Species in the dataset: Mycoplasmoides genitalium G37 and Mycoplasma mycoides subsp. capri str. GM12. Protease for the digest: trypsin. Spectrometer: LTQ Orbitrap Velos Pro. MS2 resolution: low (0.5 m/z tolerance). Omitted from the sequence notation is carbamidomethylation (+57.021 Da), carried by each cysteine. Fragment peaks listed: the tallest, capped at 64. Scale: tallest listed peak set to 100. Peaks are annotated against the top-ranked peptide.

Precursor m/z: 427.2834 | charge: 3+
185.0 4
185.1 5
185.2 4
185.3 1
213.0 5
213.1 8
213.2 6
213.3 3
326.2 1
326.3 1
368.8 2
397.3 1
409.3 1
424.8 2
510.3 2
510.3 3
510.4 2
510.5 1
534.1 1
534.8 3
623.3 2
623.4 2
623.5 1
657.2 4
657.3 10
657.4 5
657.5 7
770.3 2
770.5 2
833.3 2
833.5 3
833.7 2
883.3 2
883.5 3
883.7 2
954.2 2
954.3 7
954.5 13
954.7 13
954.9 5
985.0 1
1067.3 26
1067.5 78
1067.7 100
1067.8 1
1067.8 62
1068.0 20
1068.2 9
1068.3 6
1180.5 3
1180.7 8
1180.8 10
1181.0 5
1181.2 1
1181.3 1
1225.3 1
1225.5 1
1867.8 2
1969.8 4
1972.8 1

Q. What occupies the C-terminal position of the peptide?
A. Residue: lysine (K).

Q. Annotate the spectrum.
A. 657.3: y6; 770.3: y7; 883.5: y8; 954.5: y9; 1067.7: y10; 534.8: y10(2+); 1180.8: y11; 213.1: b2; 326.3: b3; 510.3: b5; 623.4: b6; 185.1: a2

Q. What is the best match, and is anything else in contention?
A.
1) VLIAIIPGDLKK | 99%

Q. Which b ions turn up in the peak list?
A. b2, b3, b5 and b6.

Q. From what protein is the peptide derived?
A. EDD, DegV family domain protein (TS59_0755, A0AAE2EHU8, Mycoplasma mycoides), residues 159 to 170.

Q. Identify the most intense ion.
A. The ion at m/z 1067.7 is y10, corresponding to the last 10 residues (IAIIPGDLKK), charge 1+.

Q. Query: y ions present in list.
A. y6, y7, y8, y9, y10 and y11.